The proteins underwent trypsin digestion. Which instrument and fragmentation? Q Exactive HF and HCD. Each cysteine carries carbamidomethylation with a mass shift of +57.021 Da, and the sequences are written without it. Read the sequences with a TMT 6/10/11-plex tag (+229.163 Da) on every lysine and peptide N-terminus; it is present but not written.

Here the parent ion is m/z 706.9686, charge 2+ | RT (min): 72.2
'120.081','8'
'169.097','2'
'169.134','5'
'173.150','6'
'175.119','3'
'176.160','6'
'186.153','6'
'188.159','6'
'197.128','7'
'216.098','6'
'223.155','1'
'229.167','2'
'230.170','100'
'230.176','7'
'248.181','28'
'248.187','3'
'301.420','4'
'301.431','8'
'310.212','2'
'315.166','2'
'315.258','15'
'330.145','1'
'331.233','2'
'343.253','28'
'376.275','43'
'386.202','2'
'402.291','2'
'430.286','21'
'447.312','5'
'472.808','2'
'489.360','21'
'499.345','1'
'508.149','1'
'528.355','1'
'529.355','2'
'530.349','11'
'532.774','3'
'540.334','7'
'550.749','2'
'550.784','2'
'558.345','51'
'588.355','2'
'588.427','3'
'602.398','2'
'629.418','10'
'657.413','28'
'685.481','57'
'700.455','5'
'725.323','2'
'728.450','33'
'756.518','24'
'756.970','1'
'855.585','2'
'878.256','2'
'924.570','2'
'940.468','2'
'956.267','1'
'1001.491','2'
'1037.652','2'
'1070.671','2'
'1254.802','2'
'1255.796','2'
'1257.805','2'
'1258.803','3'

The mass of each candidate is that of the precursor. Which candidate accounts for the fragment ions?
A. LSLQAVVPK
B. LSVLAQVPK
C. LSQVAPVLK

LSQVAPVLK, candidate C. Ion types: b and y; matched: 5 for A, 7 for B and 14 for C.

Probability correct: 0.99
Ions assigned: 376.275 [y1], 489.360 [y2], 588.427 [y3], 685.481 [y4], 756.518 [y5], 855.585 [y6], 1070.671 [y8], 343.253 [b1], 430.286 [b2], 558.345 [b3], 657.413 [b4], 728.450 [b5], 924.570 [b7], 1037.652 [b8], 540.334 [b3-H2O], 315.258 [a1], 402.291 [a2], 530.349 [a3], 629.418 [a4], 700.455 [a5], 169.097 [int. AP], 169.134 [int. PV-CO], 197.128 [int. PV], 216.098 [int. SQ], 310.212 [int. PVL], 315.166 [int. SQV], 386.202 [int. SQVA], 230.170 [cleaved tag]